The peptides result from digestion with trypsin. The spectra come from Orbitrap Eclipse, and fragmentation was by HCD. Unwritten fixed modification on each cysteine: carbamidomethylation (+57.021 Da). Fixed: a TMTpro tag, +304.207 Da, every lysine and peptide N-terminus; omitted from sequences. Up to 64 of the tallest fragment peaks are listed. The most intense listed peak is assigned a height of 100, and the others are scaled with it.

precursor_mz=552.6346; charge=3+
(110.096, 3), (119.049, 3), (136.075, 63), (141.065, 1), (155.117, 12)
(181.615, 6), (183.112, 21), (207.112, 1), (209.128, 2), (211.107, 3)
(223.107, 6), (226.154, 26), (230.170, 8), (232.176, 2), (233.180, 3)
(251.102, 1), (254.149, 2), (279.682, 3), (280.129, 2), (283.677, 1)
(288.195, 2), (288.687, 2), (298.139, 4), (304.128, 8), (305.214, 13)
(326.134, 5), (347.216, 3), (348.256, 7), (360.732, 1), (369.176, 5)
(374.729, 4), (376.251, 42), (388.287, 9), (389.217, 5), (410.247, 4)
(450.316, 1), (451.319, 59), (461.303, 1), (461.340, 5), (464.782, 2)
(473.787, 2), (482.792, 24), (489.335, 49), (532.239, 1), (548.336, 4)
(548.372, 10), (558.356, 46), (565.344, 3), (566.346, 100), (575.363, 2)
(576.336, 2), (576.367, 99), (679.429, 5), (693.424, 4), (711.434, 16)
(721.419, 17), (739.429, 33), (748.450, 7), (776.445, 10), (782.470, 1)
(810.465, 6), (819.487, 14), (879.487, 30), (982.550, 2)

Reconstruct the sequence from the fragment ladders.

Precursor m/z 552.6346, charge 3+, neutral mass 1654.882 Da.

With water plus a proton (19.018) as the starting point, the y ladder from the C-terminus reads:
y1 451.319: +432.301 = K(+304.21)
y2 566.346: +115.027 = D
y3 679.429: +113.083 = L/I
Gap between the last y ion and the whole peptide (MH+): 976.46 = unidentified residues

b ladder, starting at 1.007 for a proton, read from the N-terminus:
b1 376.251: +375.244 = A with the terminal +304.21
b2 489.335: +113.084 = L/I
b3 576.367: +87.032 = S
b4 739.429: +163.062 = Y
b5 810.465: +71.036 = A

Between the cleavages of b 810.465 and y 679.429, by the precursor mass: 167.00 = S(+79.97)

The assignment is ALSYAS[Phospho]LDK, and calculation gives its mass as 1654.883 Da. The mass differences alone cannot distinguish L from I.

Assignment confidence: 99%
Marked peaks:
| m/z | ion |
|---|---|
| 566.35 | y2 |
| 576.37 | b3 |
| 136.08 | immonium Y |
| 451.32 | y1 |
| 489.34 | b2 |
| 558.36 | b3-18 |
| 376.25 | b1 |
| 739.43 | b4 |
| 879.49 | b6-98 |
| 721.42 | b4-18 |
| 711.43 | a4 |
| 819.49 | y5-98 |
| 305.21 | tag ion |
| 548.37 | a3 |
| 348.26 | a1 |
| 748.45 | y4-98 |
| 810.47 | b5 |
| 223.11 | internal-SY-28 |
| 461.34 | a2 |
| 679.43 | y3 |
| 410.25 | y5-98(2+) |
| 548.34 | y2-18 |
| 374.73 | y4-98(2+) |
| 982.55 | y6-98 |
| 251.10 | internal-SY |
| 782.47 | a5 |
| 283.68 | y2(2+) |